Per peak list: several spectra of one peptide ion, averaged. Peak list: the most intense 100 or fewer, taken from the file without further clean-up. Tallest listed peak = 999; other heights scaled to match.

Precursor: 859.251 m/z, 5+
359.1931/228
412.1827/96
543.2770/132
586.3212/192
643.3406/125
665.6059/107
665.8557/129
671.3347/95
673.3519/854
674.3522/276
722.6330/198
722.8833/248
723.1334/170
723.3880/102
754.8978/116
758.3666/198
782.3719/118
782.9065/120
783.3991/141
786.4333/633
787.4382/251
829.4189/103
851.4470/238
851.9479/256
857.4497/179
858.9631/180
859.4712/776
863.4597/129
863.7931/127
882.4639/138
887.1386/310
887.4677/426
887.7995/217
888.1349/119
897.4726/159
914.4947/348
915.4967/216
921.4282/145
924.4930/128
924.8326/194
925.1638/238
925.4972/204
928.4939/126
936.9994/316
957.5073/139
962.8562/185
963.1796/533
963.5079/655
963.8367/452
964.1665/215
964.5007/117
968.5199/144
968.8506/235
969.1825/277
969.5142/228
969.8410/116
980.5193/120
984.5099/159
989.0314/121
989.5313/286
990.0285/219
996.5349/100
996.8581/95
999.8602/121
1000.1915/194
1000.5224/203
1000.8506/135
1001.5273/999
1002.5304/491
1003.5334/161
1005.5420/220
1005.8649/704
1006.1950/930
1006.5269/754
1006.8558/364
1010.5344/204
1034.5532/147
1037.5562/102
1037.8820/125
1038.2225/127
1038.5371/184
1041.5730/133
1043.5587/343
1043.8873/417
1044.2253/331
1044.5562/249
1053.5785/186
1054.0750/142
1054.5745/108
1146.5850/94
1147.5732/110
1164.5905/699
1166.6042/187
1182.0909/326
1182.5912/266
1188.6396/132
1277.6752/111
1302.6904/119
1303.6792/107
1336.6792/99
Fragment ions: y3 = 359.1931, y5 = 586.3212, y6 = 673.3519, y7 = 786.4333, y8 = 914.4947, y9 = 1001.5273, y10 = 1164.5905, y11 = 1277.6752, b7 = 829.4189, b8 = 928.4939, b9 = 1041.5730, b10 = 1188.6396, b11 = 1302.6904, b13(2+) = 782.9065, b15(2+) = 882.4639, b17(2+) = 989.5313, b18(2+) = 1053.5785, b20(2+) = 1166.6042, b23(3+) = 863.4597, b24(3+) = 887.1386, b26(3+) = 963.1796, b27(3+) = 1005.8649, b28(3+) = 1043.5587, y8-NH3 = 897.4726, y9-NH3 = 984.5099, y10-H2O = 1146.5850, y10-NH3 = 1147.5732, b11-NH3(2+) = 643.3406, b17-H2O(2+) = 980.5193, int(PEGQ) = 412.1827, y6 13C = 674.3522, b13(2+) 13C = 783.3991, y7 13C = 787.4382, b23(3+) 13C = 863.7931, b24(3+) 13C = 887.4677, b24(3+) 13C2 = 887.7995, b24(3+) 13C3 = 888.1349, y8 13C = 915.4967, b26(3+) 13C = 963.5079, b26(3+) 13C2 = 963.8367, b26(3+) 13C3 = 964.1665, b17(2+) 13C = 990.0285, y9 13C = 1002.5304, y9 13C2 = 1003.5334, b27(3+) 13C = 1006.1950, b27(3+) 13C2 = 1006.5269, b27(3+) 13C3 = 1006.8558, b28(3+) 13C = 1043.8873, b28(3+) 13C2 = 1044.2253, b28(3+) 13C3 = 1044.5562, b18(2+) 13C = 1054.0750, b18(2+) 13C2 = 1054.5745, b11 13C = 1303.6792
Top candidate: HFTLKSDVLFNFN(deam)KATLKPEGQAALDQLYSQLSNLDPK
Confidence: 85%
Other possibilities: HFTLKSDVLFN(deam)FNKATLKPEGQAALDQLYSQLSNLDPK (confidence 10%)
These differ only in where the modification sits.
Share of listed intensity explained: 65%
Stretches of unproven order: H1-D7, F12-N13, K14-A15, T16-L17, P19-E20, G21-A23, L25-D26, N34-L35, D36-K38

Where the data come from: The biological source of the sample is Escherichia coli. Ion dissociation was performed by HCD.